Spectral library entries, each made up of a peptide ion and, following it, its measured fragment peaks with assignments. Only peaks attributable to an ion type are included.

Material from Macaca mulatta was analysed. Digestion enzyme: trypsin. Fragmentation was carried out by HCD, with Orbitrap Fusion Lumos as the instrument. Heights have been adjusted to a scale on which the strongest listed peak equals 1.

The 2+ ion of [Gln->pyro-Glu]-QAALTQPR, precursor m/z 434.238
155.081: 0.062 a2
157.133: 0.084 internal AL-CO
175.119: 0.116 y1
183.076: 0.043 b2
185.129: 0.034 internal AL
215.139: 0.067 internal LT
254.114: 0.040 b3
255.145: 0.109 y2-NH3
272.172: 0.452 y2
298.680: 0.053 y5-H2O²⁺
334.199: 0.059 y6-H2O²⁺
382.222: 0.067 y3-H2O
400.231: 0.255 y3
450.235: 0.062 b5-H2O
468.246: 0.112 b5
501.279: 1.000 y4
614.361: 0.202 y5
685.397: 0.090 y6
ID confidence: very strong, 99%

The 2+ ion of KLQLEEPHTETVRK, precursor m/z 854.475
242.151: 0.173 internal LQ
352.236: 0.143 b3-H2O
370.248: 0.174 b3
371.192: 0.079 internal QLE
483.330: 0.140 b4
503.334: 0.073 y4
612.373: 0.115 b5
632.377: 0.070 y5
724.888: 0.113 y12-H2O²⁺
725.385: 0.172 y12-H2O²⁺+i
733.428: 0.082 y6
733.884: 0.132 y12²⁺
741.415: 0.224 b6
781.419: 0.137 b13²⁺
790.429: 0.375 y13²⁺
845.460: 0.261 p-H2O²⁺
845.964: 0.417 p-NH3²⁺
950.518: 0.066 y8-NH3
967.539: 1.000 y8
1078.567: 0.080 y9-H2O
1096.579: 0.420 y9
1225.627: 0.475 y10
1338.702: 0.435 y11
1466.763: 0.184 y12
1579.838: 0.094 y13
ID confidence: very strong, 99%

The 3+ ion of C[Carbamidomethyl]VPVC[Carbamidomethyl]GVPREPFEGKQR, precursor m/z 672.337
169.134: 0.075 internal VP-CO
175.119: 0.020 y1
197.129: 0.040 internal VP
232.112: 0.464 a2
260.107: 0.100 b2
357.160: 0.019 b3
488.296: 0.028 y4
513.250: 0.016 internal PVC[Carbamidomethyl]GV
585.972: 0.231 y15³⁺
622.333: 0.050 y10²⁺
700.378: 0.071 y12²⁺
771.882: 0.017 y13-NH3²⁺
780.393: 0.240 y13²⁺
829.928: 0.084 y14²⁺
861.462: 0.017 y7
869.446: 0.014 y15-H2O²⁺
869.941: 0.035 y15-NH3²⁺
878.454: 1.000 y15²⁺
1226.635: 0.020 y10-NH3
ID confidence: very strong, 99%